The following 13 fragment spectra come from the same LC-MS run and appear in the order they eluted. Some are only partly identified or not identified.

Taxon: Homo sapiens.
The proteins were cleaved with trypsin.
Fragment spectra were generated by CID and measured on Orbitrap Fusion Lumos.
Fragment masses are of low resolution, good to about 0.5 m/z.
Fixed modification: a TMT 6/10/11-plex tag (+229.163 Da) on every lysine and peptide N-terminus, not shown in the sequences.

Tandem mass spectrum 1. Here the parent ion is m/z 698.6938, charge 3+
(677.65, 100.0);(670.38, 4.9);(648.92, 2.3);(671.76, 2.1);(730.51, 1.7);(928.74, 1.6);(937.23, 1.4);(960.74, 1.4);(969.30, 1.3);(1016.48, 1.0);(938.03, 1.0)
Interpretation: M[+15.9949]EEANIQPNRVTYQR 60% or something else 40%
Matched peaks: nothing assigned

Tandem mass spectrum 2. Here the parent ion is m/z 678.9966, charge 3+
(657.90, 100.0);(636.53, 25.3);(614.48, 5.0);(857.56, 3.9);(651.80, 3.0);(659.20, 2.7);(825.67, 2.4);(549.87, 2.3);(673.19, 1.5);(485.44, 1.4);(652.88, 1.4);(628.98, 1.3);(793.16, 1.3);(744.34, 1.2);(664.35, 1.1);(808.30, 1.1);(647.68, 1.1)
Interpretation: VRPEEEEEPLM[+15.9949]EM[+15.9949]R 90%
Precursor error: +3.9 ppm
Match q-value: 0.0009
Protein's organism: Homo sapiens
Residues whose order the peaks leave open: V1-E7, P9-E12, M13-R14
Matched peaks: 549.87 = b7++, 614.48 = b8++, 857.56 = b12++

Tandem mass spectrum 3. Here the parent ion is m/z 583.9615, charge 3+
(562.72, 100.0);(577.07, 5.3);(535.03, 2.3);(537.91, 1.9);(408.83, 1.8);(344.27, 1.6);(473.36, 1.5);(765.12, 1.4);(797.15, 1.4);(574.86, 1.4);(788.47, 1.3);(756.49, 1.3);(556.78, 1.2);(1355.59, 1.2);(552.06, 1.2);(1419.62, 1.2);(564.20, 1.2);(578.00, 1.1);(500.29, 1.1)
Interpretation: M[+15.9949]LGEEEEAVGERR 90%
Precursor error: +3.5 ppm
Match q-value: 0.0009
Protein's organism: Homo sapiens
Residues whose order the peaks leave open: M1-E11
Matched peaks: 1419.62 = b11+

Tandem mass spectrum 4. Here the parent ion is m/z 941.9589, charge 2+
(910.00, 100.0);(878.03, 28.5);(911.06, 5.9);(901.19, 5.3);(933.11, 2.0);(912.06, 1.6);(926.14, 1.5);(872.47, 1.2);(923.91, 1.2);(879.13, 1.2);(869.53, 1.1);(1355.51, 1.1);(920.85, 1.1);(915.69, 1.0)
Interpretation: NAINTEM[+15.9949]YHEIM[+15.9949]R 60% or something else 40%
Matched peaks: 872.47 = b6+, 933.11 = parent-H2O++

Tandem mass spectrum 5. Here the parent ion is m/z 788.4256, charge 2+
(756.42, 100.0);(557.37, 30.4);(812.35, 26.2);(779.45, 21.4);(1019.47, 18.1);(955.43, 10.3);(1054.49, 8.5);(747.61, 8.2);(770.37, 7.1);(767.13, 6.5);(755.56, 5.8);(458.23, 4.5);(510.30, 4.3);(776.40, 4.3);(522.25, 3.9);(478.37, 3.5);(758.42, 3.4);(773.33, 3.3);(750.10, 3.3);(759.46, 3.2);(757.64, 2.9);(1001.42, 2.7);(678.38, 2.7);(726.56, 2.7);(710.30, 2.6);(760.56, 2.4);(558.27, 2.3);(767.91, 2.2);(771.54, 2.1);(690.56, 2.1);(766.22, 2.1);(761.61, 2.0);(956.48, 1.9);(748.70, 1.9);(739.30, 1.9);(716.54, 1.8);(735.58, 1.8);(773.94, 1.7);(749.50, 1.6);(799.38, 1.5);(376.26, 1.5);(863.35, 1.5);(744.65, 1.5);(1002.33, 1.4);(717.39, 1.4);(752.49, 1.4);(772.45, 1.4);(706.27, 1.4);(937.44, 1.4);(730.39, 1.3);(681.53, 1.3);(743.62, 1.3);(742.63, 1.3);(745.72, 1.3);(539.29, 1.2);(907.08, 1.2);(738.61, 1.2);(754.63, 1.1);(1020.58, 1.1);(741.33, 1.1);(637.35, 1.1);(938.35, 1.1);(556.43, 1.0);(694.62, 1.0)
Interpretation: LVDPERDM[+15.9949]SLR 90%
Precursor error: +4.9 ppm
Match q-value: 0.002
Protein's organism: Homo sapiens
Residues whose order the peaks leave open: L1-D3, P4-D7, M8-R11
Matched peaks: 510.30 = y8++, 522.25 = y4+, 557.37 = b3+, 558.27 = b3+ isotope, 776.40 = y6-NH3+, 779.45 = parent-H2O++, 1001.42 = y8-H2O+, 1002.33 = y8-H2O+ isotope, 1019.47 = y8+, 1020.58 = y8+ isotope, 1054.49 = b7+

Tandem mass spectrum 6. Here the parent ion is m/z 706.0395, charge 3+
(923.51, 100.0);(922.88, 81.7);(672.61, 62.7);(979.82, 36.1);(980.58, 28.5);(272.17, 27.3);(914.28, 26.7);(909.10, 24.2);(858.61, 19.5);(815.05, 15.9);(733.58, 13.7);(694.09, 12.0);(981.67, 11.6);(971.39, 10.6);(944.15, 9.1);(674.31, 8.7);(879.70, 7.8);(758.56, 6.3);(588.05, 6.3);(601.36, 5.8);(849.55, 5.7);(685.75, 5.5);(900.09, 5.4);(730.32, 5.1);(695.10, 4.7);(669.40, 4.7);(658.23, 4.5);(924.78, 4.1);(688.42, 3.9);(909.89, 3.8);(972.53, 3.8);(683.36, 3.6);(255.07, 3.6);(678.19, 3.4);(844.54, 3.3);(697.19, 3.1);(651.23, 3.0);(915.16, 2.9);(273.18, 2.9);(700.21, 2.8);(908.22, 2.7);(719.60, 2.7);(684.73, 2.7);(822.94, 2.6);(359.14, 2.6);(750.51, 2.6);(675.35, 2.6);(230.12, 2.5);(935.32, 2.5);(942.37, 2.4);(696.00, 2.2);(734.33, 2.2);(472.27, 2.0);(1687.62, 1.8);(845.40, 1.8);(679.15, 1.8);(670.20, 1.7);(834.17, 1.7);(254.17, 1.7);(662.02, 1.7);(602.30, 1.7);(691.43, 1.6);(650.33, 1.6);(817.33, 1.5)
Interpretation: ELEESKYQYSEPR 99%
Precursor error: +3.6 ppm
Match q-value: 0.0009
Protein's organism: Homo sapiens
Residues whose order the peaks leave open: none
Matched peaks: 255.07 = y2-NH3+, 272.17 = y2+, 359.14 = b1+, 472.27 = b2+, 588.05 = b6++, 601.36 = b3+, 602.30 = b3+ isotope, 651.23 = y5+, 669.40 = b7++, 694.09 = y9++, 700.21 = parent-H2O+++, 730.32 = b4+, 733.58 = b8++, 758.56 = y10++, 815.05 = b9++, 817.33 = b5+, 822.94 = y11++, 849.55 = b10-H2O++, 858.61 = b10++, 879.70 = y12++, 914.28 = b11-H2O++, 922.88 = b11++, 942.37 = y7+, 971.39 = b12++

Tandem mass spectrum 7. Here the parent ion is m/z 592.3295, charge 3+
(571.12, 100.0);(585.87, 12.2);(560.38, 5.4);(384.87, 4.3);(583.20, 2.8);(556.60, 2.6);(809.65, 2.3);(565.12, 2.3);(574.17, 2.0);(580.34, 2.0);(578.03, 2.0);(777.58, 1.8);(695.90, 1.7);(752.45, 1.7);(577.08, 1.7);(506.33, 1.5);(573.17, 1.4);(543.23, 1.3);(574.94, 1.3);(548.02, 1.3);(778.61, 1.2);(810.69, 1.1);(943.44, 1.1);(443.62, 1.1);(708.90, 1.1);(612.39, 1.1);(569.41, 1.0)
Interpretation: EITTM[+15.9949]ADRINLPR 90%
Precursor error: +3.2 ppm
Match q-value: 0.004
Protein's organism: Homo sapiens
Residues whose order the peaks leave open: E1-D7, R8-R13
Matched peaks: 384.87 = y6++

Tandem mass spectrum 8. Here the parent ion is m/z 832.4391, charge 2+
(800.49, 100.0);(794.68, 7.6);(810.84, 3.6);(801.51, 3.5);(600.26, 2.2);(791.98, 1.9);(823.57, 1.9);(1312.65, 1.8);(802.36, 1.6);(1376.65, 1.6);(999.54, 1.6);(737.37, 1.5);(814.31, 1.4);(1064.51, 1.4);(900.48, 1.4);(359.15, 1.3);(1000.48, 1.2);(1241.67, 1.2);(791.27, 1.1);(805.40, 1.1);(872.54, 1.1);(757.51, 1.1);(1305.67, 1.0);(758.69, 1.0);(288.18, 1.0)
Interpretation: ELQHYVTM[+15.9949]ELR 90%
Precursor error: +2.1 ppm
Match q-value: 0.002
Protein's organism: Homo sapiens
Residues whose order the peaks leave open: L2-Q3, T7-E9, L10-R11
Matched peaks: 288.18 = y2+, 359.15 = b1+, 600.26 = b3+, 737.37 = b4+, 900.48 = b5+, 999.54 = b6+, 1000.48 = b6+ isotope, 1376.65 = b9+

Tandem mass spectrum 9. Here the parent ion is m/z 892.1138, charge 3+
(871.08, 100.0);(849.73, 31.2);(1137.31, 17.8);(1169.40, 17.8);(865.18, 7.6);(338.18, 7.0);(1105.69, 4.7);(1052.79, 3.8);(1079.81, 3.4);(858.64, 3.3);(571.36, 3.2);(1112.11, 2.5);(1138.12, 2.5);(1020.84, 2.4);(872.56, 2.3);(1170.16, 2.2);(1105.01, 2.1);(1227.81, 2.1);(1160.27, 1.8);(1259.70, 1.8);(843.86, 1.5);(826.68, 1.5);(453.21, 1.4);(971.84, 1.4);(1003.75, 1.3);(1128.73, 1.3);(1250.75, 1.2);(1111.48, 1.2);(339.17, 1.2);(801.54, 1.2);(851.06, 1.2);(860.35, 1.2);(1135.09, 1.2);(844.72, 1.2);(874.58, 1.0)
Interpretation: ILDNLM[+15.9949]EM[+15.9949]KSNPETDDYR 90%
Precursor error: +6.1 ppm
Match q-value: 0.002
Protein's organism: Homo sapiens
Residues whose order the peaks leave open: I1-D3, N4-D16, Y17-R18
Matched peaks: 338.18 = y2+, 571.36 = b3+, 1052.79 = y15++, 1169.40 = b16++

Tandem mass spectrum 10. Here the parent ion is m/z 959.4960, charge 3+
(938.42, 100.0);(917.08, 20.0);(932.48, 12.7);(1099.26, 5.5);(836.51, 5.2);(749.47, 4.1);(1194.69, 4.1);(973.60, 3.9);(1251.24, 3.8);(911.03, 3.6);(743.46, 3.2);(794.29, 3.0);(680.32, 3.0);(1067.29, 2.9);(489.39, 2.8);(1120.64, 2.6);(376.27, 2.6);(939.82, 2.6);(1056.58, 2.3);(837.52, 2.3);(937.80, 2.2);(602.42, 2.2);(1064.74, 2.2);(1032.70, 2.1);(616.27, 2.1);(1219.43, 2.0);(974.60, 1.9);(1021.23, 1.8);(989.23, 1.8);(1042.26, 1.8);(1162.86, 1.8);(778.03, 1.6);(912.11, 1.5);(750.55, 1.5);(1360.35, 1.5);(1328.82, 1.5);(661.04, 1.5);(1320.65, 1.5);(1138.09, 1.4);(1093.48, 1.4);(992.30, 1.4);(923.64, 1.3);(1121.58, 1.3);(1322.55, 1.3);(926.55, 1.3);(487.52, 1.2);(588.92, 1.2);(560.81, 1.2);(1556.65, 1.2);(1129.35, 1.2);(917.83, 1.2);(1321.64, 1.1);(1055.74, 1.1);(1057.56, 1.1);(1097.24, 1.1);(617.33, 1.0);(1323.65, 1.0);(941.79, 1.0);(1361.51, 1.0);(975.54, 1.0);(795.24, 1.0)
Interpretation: STM[+15.9949]DNPTTTQYASLM[+15.9949]HSFILK 99%
Precursor error: +5.6 ppm
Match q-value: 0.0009
Protein's organism: Homo sapiens
Residues whose order the peaks leave open: S1-D4, P6-Y11, A12-L14
Matched peaks: 376.27 = y1+, 489.39 = y2+, 602.42 = y3+, 680.32 = b4+, 743.46 = b11++, 749.47 = y4+, 750.55 = y4+ isotope, 794.29 = b5+, 795.24 = b5+ isotope, 836.51 = y5+, 837.52 = y5+ isotope, 973.60 = y6+, 974.60 = y6+ isotope, 1064.74 = b17++, 1099.26 = y17++, 1120.64 = y7+, 1121.58 = y7+ isotope, 1251.24 = b20++

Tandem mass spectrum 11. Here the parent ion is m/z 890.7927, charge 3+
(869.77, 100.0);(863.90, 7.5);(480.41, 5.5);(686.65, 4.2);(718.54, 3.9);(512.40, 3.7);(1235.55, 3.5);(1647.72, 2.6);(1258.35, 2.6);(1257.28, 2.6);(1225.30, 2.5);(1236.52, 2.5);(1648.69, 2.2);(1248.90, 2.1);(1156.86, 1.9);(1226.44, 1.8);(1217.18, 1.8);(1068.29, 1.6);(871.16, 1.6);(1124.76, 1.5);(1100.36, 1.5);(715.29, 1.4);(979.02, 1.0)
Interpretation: ELGGESNFGDALLDAGESM[+15.9949]KR 90%
Precursor error: +7.1 ppm
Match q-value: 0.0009
Protein's organism: Homo sapiens
Residues whose order the peaks leave open: E1-E5, S6-D10, A11-D14, A15-K20
Matched peaks: 512.40 = y7++, 715.29 = b5+, 718.54 = y11++, 869.77 = y14-NH3++, 1235.55 = b10+, 1236.52 = b10+ isotope, 1248.90 = b20++, 1647.72 = b14+, 1648.69 = b14+ isotope

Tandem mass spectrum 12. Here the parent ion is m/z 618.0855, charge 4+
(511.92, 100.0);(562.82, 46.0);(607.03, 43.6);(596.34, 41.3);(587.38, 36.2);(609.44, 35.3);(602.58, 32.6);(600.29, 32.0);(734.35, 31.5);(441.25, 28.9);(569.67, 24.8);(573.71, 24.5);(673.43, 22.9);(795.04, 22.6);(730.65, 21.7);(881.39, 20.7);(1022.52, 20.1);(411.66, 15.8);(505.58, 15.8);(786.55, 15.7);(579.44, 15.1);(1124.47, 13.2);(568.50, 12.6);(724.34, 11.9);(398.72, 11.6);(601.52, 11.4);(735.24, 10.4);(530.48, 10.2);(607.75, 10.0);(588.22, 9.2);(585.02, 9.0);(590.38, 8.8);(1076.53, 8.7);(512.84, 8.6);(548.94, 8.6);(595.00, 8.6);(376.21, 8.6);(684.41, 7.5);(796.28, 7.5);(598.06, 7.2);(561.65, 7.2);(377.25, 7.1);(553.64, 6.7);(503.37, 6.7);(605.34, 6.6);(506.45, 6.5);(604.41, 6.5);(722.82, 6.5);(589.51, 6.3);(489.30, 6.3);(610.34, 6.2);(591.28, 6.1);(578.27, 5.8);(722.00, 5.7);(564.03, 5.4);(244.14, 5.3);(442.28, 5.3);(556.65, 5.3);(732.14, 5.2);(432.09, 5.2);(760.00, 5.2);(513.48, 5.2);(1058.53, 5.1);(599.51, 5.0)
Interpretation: FEDLM[+15.9949]ENLPLPEYTKR 99%
Precursor error: +4.1 ppm
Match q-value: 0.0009
Protein's organism: Homo sapiens
Residues whose order the peaks leave open: F1-L4, P11-E12, Y13-R16
Matched peaks: 398.72 = y4++, 411.66 = y8+++, 441.25 = b5++, 511.92 = y6++, 530.48 = y11+++, 562.82 = b7++, 568.50 = y7++, 579.44 = y12+++, 673.43 = y9++, 724.34 = b10++, 730.65 = y10++, 734.35 = b4+, 735.24 = b4+ isotope, 795.04 = y11++, 881.39 = b5+, 1022.52 = y6+, 1124.47 = b7+

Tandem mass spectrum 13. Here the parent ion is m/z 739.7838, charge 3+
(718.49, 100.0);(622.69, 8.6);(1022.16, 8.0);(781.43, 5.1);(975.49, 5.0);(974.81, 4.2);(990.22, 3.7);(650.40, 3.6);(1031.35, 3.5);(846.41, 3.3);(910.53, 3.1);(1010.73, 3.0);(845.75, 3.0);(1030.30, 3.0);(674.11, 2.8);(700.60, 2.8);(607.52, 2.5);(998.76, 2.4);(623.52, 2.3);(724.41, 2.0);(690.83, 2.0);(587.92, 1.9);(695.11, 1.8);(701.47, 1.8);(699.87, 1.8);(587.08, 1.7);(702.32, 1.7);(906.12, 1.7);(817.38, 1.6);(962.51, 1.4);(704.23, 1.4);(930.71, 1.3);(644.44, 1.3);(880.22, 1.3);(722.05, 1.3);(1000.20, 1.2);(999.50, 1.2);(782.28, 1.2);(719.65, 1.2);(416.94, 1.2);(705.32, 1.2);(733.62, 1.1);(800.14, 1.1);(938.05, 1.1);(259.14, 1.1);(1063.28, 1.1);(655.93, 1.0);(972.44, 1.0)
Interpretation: LTLM[+15.9949]EEVLLLGLKDR 90%
Precursor error: +3.4 ppm
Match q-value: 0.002
Protein's organism: Homo sapiens
Residues whose order the peaks leave open: L1-D14
Matched peaks: 1022.16 = b14++